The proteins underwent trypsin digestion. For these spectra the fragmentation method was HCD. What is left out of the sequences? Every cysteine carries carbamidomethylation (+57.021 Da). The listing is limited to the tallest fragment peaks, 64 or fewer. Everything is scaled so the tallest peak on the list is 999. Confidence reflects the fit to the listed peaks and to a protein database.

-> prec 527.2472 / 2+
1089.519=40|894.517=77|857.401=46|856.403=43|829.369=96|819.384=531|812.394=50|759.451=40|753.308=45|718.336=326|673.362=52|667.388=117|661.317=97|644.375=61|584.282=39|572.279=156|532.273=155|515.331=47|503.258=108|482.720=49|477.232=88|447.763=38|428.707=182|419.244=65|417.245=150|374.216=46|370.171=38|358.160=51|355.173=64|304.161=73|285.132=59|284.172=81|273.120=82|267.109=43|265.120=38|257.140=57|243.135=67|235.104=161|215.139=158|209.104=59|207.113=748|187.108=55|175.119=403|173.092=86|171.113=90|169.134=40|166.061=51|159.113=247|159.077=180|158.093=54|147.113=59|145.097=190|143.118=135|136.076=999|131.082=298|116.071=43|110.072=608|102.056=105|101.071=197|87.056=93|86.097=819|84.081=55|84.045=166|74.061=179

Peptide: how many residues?
The peptide has 9 residues.

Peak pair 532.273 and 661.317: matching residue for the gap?
Gap of 129.044 observed, consistent with residue mass 129.043 for glutamate (E).

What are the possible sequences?
AYTGEDIER (almost certain, 99%)

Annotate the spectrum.
imm(T): 74.061
imm(E-H2O): 84.045
imm(L/I): 86.097
imm(E): 102.056
internal-TG-CO: 131.082
imm(Y): 136.076
y1-NH3: 158.093
internal-TG: 159.077
y1: 175.119
a2: 207.113
internal-IE-CO: 215.139
b2: 235.104
internal-IE: 243.135
internal-YT: 265.120
y2: 304.161
internal-EDI: 358.160
y3: 417.245
y8-H2O(2+): 482.720
y4: 532.273
y5: 661.317
y6: 718.336
y7: 819.384

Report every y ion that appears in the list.
y1, y2, y3, y4, y5, y6 and y7.

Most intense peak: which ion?
m/z 136.076, ion imm(Y), the immonium ion of tyrosine.

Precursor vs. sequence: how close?
+2.3 ppm, based on a calculated m/z of 527.2460.

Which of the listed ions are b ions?
b2.